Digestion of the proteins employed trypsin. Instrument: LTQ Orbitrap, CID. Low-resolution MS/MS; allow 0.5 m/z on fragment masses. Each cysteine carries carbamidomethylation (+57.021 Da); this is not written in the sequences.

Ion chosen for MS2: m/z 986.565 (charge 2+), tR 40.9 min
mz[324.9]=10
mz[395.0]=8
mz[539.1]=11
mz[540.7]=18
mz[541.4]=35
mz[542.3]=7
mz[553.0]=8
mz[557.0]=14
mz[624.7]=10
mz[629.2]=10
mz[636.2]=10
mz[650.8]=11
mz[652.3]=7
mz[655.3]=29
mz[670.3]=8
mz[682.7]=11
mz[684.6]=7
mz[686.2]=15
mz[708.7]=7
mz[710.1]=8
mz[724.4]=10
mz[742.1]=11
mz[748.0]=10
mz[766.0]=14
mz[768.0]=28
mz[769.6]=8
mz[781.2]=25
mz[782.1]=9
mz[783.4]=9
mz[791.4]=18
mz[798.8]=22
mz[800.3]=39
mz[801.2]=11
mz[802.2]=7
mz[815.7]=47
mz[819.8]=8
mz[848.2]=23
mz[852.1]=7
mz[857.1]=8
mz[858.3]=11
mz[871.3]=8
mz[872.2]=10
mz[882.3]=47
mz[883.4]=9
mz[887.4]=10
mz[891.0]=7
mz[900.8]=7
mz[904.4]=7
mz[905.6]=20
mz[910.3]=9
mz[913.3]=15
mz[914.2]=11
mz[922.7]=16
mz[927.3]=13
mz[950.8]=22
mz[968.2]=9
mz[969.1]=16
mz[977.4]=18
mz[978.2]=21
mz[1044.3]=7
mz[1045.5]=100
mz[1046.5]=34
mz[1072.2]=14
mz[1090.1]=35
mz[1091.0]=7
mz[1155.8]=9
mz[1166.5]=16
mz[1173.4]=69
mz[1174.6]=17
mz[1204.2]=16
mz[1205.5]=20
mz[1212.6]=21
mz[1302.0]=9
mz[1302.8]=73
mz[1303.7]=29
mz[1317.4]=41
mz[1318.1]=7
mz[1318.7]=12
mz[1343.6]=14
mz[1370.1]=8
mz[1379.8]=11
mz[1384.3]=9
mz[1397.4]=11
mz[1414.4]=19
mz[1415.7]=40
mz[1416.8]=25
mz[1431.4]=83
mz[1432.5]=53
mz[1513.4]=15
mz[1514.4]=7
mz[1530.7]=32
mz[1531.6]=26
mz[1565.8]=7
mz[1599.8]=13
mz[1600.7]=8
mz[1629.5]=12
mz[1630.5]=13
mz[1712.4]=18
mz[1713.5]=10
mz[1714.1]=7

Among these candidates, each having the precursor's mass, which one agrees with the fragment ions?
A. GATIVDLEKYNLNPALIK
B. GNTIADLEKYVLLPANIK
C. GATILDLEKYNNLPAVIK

The answer is A.

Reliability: secure
Assignments:
541.4	y5
655.3	y6
882.3	y8
1045.5	y9
1173.4	y10
1302.8	y11
1415.7	y12
708.7	y12 2+
1530.7	y13
766.0	y13 2+
815.7	y14 2+
557.0	b6
670.3	b7
927.3	b9
1204.2	b11
1317.4	b12
1431.4	b13
1599.8	b15
800.3	b15 2+
324.9	b4-H2O
539.1	b6-H2O
652.3	b7-H2O
781.2	b8-H2O
910.3	b9-NH3
1072.2	b10-H2O
977.4	p-H2O 2+
542.3	y5 M+1
782.1	b8-H2O M+1
883.4	y8 M+1
1046.5	y9 M+1
1174.6	y10 M+1
1303.7	y11 M+1
1416.8	y12 M+1
1432.5	b13 M+1
1531.6	y13 M+1
1600.7	b15 M+1